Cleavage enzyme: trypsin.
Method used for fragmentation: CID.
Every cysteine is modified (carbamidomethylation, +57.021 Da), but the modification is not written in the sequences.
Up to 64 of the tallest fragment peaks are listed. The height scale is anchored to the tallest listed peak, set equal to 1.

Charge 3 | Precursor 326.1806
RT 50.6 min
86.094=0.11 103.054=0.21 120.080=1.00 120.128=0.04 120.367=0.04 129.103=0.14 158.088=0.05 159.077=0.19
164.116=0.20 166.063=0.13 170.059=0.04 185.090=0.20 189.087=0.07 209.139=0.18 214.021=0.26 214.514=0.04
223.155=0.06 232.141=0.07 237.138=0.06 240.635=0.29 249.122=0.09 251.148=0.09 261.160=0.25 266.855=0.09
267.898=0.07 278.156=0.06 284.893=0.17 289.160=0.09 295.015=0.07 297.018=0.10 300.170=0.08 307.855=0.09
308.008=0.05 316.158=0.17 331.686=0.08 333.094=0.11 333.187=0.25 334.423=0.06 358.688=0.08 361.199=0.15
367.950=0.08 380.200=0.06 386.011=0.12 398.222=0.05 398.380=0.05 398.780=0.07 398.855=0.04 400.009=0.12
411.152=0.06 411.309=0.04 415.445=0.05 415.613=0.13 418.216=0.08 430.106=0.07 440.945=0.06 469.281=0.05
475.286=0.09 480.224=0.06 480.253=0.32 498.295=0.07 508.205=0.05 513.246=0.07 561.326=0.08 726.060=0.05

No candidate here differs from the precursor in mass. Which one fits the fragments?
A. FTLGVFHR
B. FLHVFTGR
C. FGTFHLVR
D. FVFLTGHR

Best fit: B
Looking at matched b and y ions, we get 1 for A, 6 for B, 0 for C and 0 for D.

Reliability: 90%
Fragment ions: imm(L/I) (86.09), imm(F) (120.08), y2 (232.14), y4²⁺ (240.64), b2 (261.16), y3-NH3 (316.16), y3 (333.19), b3 (398.22), y4 (480.25)